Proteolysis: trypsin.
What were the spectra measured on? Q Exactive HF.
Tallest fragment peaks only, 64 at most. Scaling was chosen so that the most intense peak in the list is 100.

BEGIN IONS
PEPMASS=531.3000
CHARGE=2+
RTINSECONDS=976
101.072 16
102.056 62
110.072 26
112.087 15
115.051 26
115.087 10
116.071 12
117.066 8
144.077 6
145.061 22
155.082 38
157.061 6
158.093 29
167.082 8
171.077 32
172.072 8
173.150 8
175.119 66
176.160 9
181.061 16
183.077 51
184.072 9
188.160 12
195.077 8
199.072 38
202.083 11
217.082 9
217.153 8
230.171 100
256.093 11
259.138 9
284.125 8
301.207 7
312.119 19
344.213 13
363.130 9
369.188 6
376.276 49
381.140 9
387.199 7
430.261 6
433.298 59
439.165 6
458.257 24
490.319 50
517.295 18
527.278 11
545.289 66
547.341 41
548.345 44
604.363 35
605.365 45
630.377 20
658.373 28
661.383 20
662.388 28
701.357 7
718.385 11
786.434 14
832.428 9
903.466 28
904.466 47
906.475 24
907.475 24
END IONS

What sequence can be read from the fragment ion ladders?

Since the precursor at m/z 531.3000 has charge 2+, its neutral mass is 1060.585 Da.

The b series is read from the N-terminus and starts from a proton (1.007):
b1 344.213: +343.206 = N with the terminal +229.16
b2 458.257: +114.044 = N
b3 545.289: +87.032 = S
b4 658.373: +113.084 = L/I
b5 786.434: +128.061 = Q
Subtract the last b ion from the whole peptide (MH+, less water): 257.15 = a gap (could be R + T, in either order)

So far the sequence reads (+229.16)-NNSLQ{257.15}, with masses in place of the unread parts. Leu and Ile weigh the same, so both are written L.

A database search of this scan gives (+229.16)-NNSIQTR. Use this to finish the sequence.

The gap of 257.15 is TR, calculated 257.149.
Its calculated mass is 1060.583 Da, and the precursor gives 1060.585.

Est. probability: 0.99
Peak assignments: whole tag (230.171) | y1 (175.119) | b3 (545.289) | y1-NH3 (158.093) | b4 (658.373) | b2 (458.257) | a4 (630.377) | a3 (517.295) | immonium Q (101.072) | immonium R-NH3 (112.087) | b5 (786.434) | b1 (344.213) | y6 (718.385) | b3-H2O (527.278) | y2-NH3 (259.138) | y6-NH3 (701.357) | y3-NH3 (387.199) | a2 (430.261)